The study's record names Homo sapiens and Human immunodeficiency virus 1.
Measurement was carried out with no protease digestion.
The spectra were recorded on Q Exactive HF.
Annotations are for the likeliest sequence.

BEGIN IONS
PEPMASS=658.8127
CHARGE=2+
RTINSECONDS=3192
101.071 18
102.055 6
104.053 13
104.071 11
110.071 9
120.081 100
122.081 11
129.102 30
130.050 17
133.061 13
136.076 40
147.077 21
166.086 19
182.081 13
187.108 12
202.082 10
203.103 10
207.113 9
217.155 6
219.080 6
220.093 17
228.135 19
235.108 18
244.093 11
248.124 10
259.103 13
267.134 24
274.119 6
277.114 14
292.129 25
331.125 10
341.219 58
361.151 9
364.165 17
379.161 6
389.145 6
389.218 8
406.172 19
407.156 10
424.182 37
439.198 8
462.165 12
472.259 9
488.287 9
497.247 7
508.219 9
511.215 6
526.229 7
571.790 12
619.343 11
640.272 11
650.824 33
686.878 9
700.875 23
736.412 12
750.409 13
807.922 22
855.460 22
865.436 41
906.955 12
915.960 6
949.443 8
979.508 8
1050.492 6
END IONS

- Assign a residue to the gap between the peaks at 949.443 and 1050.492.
  Observed difference: 101.049. Matching residue: threonine (T). Residue mass: 101.048.

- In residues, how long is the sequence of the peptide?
  Peptide length = 11 residues.

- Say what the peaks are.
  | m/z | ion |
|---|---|
| 166.086 | y1 |
| 267.134 | y2 |
| 855.460 | y7 |
| 219.080 | b2 |
| 462.165 | b4 |
| 949.443 | b8 |
| 1050.492 | b9 |
| 331.125 | int. SQD |
| 389.218 | int. PYK |
| 488.287 | int. PYKV |
| 101.071 | Q immonium |
| 104.053 | M immonium |
| 120.081 | F immonium |
| 136.076 | Y immonium |

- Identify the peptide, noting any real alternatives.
  MSQDPYKVTTF
Match confidence: 0.99
Alternative assignments: none

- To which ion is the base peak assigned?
  The m/z 120.081 peak is F immonium, meaning the immonium ion of phenylalanine.

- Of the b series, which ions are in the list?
  b2, b4, b8 and b9.

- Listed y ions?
  y1, y2 and y7.

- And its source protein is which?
  Guanine nucleotide-binding protein subunit alpha-15 (GNA15, P30679, Homo sapiens), residues 117 to 127.